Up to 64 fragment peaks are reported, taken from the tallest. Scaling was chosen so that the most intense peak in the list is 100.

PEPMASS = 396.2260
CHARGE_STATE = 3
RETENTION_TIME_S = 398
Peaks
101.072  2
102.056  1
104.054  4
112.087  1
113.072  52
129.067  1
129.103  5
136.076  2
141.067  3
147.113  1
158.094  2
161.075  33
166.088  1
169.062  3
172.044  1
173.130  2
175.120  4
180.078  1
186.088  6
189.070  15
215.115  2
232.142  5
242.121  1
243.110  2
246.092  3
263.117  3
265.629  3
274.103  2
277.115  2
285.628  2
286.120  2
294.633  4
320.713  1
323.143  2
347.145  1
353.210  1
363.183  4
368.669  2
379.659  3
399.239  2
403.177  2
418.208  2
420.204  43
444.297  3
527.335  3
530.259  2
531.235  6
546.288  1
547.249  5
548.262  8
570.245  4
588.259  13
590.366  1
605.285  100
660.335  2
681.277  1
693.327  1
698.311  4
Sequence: RLEKLENRE - high, 90%
Modifications: none; Precursor error: +8.1 ppm; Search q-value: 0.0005; Protein match: Polyhydroxyalkanoate synthesis regulator (DEACI_0844, A0A8S0WEJ7); Measured neutral mass: 1185.656 Da; Order not shown by the fragments: R1-E3, N7-E9
Explained peaks: 102.056 (immonium E) | 112.087 (immonium R-NH3) | 320.713 (b5^2+) | 399.239 (b3) | 418.208 (y3) | 527.335 (b4) | 547.249 (y4) | 660.335 (y5)

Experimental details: The sample was taken from Acididesulfobacillus acetoxydans. The proteins underwent trypsin digestion. MS2 spectra: HCD, acquired on Orbitrap Exploris 480.